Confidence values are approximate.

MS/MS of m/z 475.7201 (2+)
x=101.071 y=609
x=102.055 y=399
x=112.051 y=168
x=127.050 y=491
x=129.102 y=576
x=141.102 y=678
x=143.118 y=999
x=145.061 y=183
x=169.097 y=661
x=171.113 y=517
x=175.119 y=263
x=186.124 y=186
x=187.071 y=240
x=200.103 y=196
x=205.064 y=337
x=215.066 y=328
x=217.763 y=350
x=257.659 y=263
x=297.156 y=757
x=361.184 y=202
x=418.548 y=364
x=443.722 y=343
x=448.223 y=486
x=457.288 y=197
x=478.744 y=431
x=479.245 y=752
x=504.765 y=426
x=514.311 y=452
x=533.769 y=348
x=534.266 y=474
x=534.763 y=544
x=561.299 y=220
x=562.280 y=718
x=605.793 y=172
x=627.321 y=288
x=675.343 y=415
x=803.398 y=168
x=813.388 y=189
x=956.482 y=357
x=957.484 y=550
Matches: {"M[Oxidation]GANSLE[Carbamidomethyl]R": "40%"}
Measured neutral mass: 949.426 Da
Annotation: 175.119 = y1, 205.064 = b2, 361.184 = y2, 443.722 = prec-CH4SO++, 561.299 = y4, 675.343 = y5, 803.398 = y7

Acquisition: The sample was obtained from Homo sapiens. Sample details: material: CD4+ T helper cells (TH0 culture); treatment: UV crosslinking; extract: oligo-dT RNA interactome capture eluate, RNase treated. The protease used was trypsin. The fragmentation method was HCD, and the measurements were made on Q Exactive HF.